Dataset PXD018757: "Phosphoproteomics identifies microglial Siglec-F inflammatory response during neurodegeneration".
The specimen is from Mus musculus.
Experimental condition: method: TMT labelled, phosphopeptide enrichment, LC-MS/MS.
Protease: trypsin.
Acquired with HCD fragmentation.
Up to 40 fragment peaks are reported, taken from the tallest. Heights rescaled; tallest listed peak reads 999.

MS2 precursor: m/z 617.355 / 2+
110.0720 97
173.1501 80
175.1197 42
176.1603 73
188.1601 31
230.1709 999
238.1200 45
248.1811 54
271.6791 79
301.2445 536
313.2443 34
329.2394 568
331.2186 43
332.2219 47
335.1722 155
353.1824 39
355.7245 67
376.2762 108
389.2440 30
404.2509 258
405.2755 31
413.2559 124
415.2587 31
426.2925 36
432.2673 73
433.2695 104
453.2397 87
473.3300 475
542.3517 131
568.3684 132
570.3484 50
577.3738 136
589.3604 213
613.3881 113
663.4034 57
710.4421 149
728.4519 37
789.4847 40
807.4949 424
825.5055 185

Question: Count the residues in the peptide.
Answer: Peptide length = 7 residues.

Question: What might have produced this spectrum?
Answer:
#1 [TMT6plex]-VPPAS[Phospho]PK[TMT6plex] [99%]

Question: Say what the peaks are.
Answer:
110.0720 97 none
173.1501 80 none
175.1197 42 none
176.1603 73 none
188.1601 31 none
230.1709 999 intact tag
238.1200 45 none
248.1811 54 none
271.6791 79 none
301.2445 536 a(1)+
313.2443 34 none
329.2394 568 b(1)+
331.2186 43 none
332.2219 47 none
335.1722 155 none
353.1824 39 none
355.7245 67 y(5)-H3PO4++
376.2762 108 y(1)+
389.2440 30 none
404.2509 258 y(6)-H3PO4++
405.2755 31 none
413.2559 124 none
415.2587 31 none
426.2925 36 b(2)+
432.2673 73 none
433.2695 104 none
453.2397 87 y(6)++
473.3300 475 y(2)+
542.3517 131 y(3)-H3PO4+
568.3684 132 precursor-H3PO4++
570.3484 50 none
577.3738 136 none
589.3604 213 none
613.3881 113 y(4)-H3PO4+
663.4034 57 b(5)-H3PO4+
710.4421 149 y(5)-H3PO4+
728.4519 37 none
789.4847 40 none
807.4949 424 y(6)-H3PO4+
825.5055 185 none

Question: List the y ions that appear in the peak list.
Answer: y1, y2 and y6.

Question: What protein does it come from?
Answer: Protein piccolo (Pclo, Q9QYX7), residues 3594 to 3600.